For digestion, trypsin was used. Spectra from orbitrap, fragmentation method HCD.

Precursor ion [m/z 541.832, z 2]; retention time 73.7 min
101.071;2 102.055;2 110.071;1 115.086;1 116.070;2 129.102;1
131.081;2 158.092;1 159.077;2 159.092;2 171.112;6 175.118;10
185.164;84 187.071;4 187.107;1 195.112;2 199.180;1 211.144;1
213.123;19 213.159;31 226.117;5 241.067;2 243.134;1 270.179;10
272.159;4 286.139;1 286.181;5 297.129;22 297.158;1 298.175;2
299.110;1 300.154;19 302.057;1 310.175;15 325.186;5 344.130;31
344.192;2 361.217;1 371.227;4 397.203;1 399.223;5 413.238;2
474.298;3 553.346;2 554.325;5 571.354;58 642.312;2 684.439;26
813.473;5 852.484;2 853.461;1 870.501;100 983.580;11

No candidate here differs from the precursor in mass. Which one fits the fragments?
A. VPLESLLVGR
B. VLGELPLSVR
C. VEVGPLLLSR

B fits best.

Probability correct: 99%
Assigned peaks: 102.055 -> immonium E, 158.092 -> y1-NH3, 159.077 -> GE-CO internal, 171.112 -> LG internal, 175.118 -> y1, 185.164 -> a2, 187.071 -> GE internal, 187.107 -> SV internal, 211.144 -> LP internal, 213.159 -> b2, 243.134 -> EL internal, 270.179 -> b3, 286.181 -> y5^2, 298.175 -> PLS internal, 300.154 -> LGE internal, 344.192 -> y3-NH3, 361.217 -> y3, 371.227 -> a4, 399.223 -> b4, 413.238 -> LGEL internal, 474.298 -> y4, 553.346 -> y5-H2O, 554.325 -> y5-NH3, 571.354 -> y5, 684.439 -> y6, 813.473 -> y7, 852.484 -> y8-H2O, 870.501 -> y8, 983.580 -> y9